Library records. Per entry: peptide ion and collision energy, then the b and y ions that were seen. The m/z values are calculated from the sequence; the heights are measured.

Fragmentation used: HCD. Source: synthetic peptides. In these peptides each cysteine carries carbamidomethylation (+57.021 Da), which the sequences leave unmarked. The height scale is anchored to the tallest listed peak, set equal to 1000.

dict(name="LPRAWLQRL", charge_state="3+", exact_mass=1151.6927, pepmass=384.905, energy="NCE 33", data=[(132.102, 20, "y1"), (288.203, 20, "y2"), (367.245, 10, "b3"), (416.262, 170, "y3"), (438.282, 20, "b4"), (471.785, 50, "y7^2"), (520.312, 1000, "y8^2"), (529.346, 100, "y4"), (624.362, 110, "b5"), (715.425, 40, "y5"), (786.462, 120, "y6")])

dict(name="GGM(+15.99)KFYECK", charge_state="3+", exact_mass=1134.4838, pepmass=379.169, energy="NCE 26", data=[(115.050, 303, "b2"), (147.113, 232, "y1"), (262.086, 131, "b3"), (269.128, 20, "b5^2"), (300.128, 141, "y4^2"), (307.143, 1000, "y2"), (373.663, 10, "y5^2"), (390.181, 101, "b4"), (436.186, 748, "y3"), (437.710, 495, "y6^2"), (511.228, 616, "y7^2"), (537.249, 252, "b5"), (539.738, 242, "y8^2"), (599.249, 879, "y4"), (700.312, 40, "b6"), (746.318, 576, "y5"), (874.413, 141, "y6")])

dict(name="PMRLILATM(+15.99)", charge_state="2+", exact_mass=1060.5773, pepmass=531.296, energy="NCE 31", data=[(166.053, 1000, "y1"), (229.101, 10, "b2"), (267.101, 790, "y2"), (306.189, 40, "b5^2"), (338.138, 160, "y3"), (362.731, 60, "b6^2"), (385.202, 60, "b3"), (398.249, 60, "b7^2"), (448.773, 40, "b8^2"), (451.222, 70, "y4"), (498.286, 40, "b4"), (611.370, 310, "b5"), (724.454, 520, "b6"), (795.491, 770, "b7"), (833.491, 40, "y7"), (896.539, 390, "b8"), (964.532, 30, "y8")])

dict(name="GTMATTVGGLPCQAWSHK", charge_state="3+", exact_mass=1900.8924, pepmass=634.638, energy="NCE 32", data=[(147.113, 30, "y1"), (159.076, 110, "b2"), (284.172, 80, "y2"), (290.117, 110, "b3"), (361.154, 40, "b4"), (371.204, 120, "y3"), (507.235, 690, "y8^2"), (557.283, 110, "y4"), (563.777, 50, "y9^2"), (620.798, 180, "y11^2"), (628.320, 100, "y5"), (670.332, 130, "y12^2"), (720.856, 80, "y13^2"), (756.379, 100, "y6"), (771.380, 100, "y14^2"), (806.899, 60, "y15^2"), (916.409, 100, "y7"), (1013.462, 1000, "y8"), (1126.546, 30, "y9"), (1183.568, 70, "y10"), (1240.589, 280, "y11"), (1339.658, 30, "y12")])

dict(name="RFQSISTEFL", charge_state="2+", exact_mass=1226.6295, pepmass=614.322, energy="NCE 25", data=[(132.102, 148, "y1"), (279.170, 375, "y2"), (316.679, 23, "b5^2"), (432.235, 34, "b3"), (475.241, 45, "b8^2"), (509.261, 11, "y4"), (519.267, 23, "b4"), (548.775, 34, "b9^2"), (596.293, 57, "y5"), (632.352, 205, "b5"), (719.383, 102, "b6"), (820.431, 125, "b7"), (949.474, 1000, "b8"), (1096.542, 205, "b9")])

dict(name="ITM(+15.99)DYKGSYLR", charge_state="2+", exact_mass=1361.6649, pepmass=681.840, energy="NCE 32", data=[(175.119, 320, "y1"), (215.139, 380, "b2"), (362.211, 50, "y6^2"), (413.194, 40, "b7^2"), (443.743, 170, "y7^2"), (451.266, 70, "y3"), (477.201, 90, "b4"), (501.256, 170, "y8^2"), (538.298, 90, "y4"), (574.774, 430, "y9^2"), (595.320, 1000, "y5"), (625.298, 930, "y10^2"), (723.415, 650, "y6"), (886.478, 540, "y7"), (1001.505, 640, "y8"), (1148.541, 190, "y9"), (1249.588, 60, "y10")])

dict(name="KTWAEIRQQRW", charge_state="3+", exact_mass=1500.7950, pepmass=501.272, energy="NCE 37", data=[(205.097, 90, "y1"), (230.150, 10, "b2"), (361.198, 20, "y2"), (443.754, 310, "y6^2"), (489.257, 60, "y3"), (508.275, 30, "y7^2"), (543.794, 610, "y8^2"), (571.309, 40, "b9^2"), (617.315, 70, "y4"), (636.833, 710, "y9^2"), (687.357, 1000, "y10^2")])

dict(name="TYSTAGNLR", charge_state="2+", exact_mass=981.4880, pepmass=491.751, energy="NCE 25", data=[(175.119, 10, "y1"), (265.118, 390, "b2"), (352.150, 70, "b3"), (359.696, 20, "y7^2"), (441.227, 50, "y8^2"), (453.198, 10, "b4"), (459.267, 150, "y4"), (524.235, 10, "b5"), (530.305, 310, "y5"), (631.352, 180, "y6"), (718.384, 1000, "y7"), (881.448, 20, "y8")])

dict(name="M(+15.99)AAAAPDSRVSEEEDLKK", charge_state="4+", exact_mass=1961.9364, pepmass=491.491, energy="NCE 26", data=[(147.113, 40, "y1"), (194.650, 40, "y3^2"), (219.080, 220, "b2"), (252.163, 20, "y4^2"), (275.208, 20, "y2"), (290.117, 130, "b3"), (316.684, 40, "y5^2"), (361.154, 100, "b4"), (381.206, 30, "y6^2"), (388.292, 50, "y3"), (432.191, 140, "b5"), (440.565, 800, "y11^3"), (503.319, 100, "y4"), (511.258, 1000, "y13^3"), (534.937, 240, "y14^3"), (537.256, 10, "b11^2"), (558.616, 50, "y15^3"), (582.295, 90, "y16^3"), (601.777, 20, "b12^2"), (605.974, 20, "y17^3"), (632.361, 60, "y5"), (644.271, 30, "b7"), (660.344, 110, "y11^2"), (666.298, 20, "b13^2"), (717.857, 90, "y12^2"), (761.404, 20, "y6"), (766.384, 440, "y13^2"), (801.902, 110, "y14^2"), (837.421, 70, "y15^2")])

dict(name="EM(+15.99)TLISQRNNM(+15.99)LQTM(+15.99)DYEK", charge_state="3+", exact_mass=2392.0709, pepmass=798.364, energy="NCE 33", data=[(147.113, 317, "y1"), (276.155, 317, "y2"), (277.085, 508, "b2"), (378.133, 317, "b3"), (439.219, 460, "y3"), (491.217, 127, "b4"), (554.246, 222, "y4"), (602.293, 48, "b10^2"), (701.281, 111, "y5"), (787.851, 143, "y12^2"), (802.329, 333, "y6"), (851.880, 127, "y13^2"), (895.396, 1000, "y14^2"), (920.424, 619, "b15^2"), (930.387, 175, "y7"), (951.938, 778, "y15^2"), (1008.480, 175, "y16^2"), (1043.471, 159, "y8"), (1059.004, 333, "y17^2")])